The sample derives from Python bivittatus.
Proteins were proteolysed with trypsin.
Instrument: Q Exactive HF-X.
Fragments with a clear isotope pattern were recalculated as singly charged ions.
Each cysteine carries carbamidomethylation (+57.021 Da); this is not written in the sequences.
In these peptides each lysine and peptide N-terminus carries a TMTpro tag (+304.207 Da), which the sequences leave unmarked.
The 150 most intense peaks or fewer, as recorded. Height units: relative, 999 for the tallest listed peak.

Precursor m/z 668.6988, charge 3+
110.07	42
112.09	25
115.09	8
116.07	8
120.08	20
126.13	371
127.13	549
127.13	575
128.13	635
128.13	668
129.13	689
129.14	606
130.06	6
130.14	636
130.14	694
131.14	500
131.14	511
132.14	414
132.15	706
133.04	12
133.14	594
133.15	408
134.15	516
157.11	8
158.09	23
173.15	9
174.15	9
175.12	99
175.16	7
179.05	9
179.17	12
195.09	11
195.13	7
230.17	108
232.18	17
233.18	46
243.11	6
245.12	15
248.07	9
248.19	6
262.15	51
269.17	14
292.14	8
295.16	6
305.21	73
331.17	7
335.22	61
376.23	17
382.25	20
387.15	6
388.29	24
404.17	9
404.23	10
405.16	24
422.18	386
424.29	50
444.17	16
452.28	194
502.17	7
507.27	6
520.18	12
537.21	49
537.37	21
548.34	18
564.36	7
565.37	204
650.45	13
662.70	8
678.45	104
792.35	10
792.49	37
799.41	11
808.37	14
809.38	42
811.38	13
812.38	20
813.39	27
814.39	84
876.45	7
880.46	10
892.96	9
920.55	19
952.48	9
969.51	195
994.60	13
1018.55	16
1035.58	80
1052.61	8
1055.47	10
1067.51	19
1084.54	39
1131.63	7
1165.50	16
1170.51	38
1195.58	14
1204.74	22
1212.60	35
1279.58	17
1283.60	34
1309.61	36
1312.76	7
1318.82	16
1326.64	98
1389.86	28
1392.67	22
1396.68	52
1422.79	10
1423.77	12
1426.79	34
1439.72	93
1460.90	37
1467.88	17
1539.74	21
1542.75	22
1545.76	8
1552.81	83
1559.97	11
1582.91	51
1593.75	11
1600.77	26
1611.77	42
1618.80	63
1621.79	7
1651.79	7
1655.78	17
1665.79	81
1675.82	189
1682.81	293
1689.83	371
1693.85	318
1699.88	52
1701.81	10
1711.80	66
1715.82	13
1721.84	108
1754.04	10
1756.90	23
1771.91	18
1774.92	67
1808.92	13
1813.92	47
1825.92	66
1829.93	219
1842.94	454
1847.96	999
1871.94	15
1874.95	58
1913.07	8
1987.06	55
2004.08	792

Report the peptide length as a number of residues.
Residue count: 11.

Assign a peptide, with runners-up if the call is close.
FLLNQDKDCSR (99%)

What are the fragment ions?
175.12 y1 | 262.15 y2 | 422.18 y3 | 537.21 y4 | 969.51 y5 | 1084.54 y6 | 1212.60 y7 | 1326.64 y8 | 1439.72 y9 | 1552.81 y10 | 452.28 b1 | 565.37 b2 | 678.45 b3 | 792.49 b4 | 920.55 b5 | 1035.58 b6 | 1467.88 b7 | 1582.91 b8 | 157.11 y1-H2O | 158.09 y1-NH3 | 245.12 y2-NH3 | 404.17 y3-H2O | 405.16 y3-NH3 | 520.18 y4-NH3 | 952.48 y5-NH3 | 1067.51 y6-NH3 | 1195.58 y7-NH3 | 1309.61 y8-NH3 | 1018.55 b6-NH3 | 424.29 a1 | 537.37 a2 | 650.45 a3 | 662.70 precursor-H2O+++ | 2004.08 precursor | 112.09 Imm-R-NH3 | 120.08 Imm-F | 133.04 Imm-C(cam) | 305.21 tag ion | 126.13 reporter | 127.13 reporter | 127.13 reporter | 128.13 reporter | 128.13 reporter | 129.13 reporter | 129.14 reporter | 130.14 reporter | 130.14 reporter | 131.14 reporter | 131.14 reporter | 132.14 reporter | 132.15 reporter | 133.14 reporter | 133.15 reporter | 134.15 reporter

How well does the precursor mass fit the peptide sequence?
Theoretical m/z 668.6991; mass error -0.5 ppm.

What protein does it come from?
Protein-glutamine gamma-glutamyltransferase 2 (TGM2, A0A9F3QUC0), residues 144 to 154.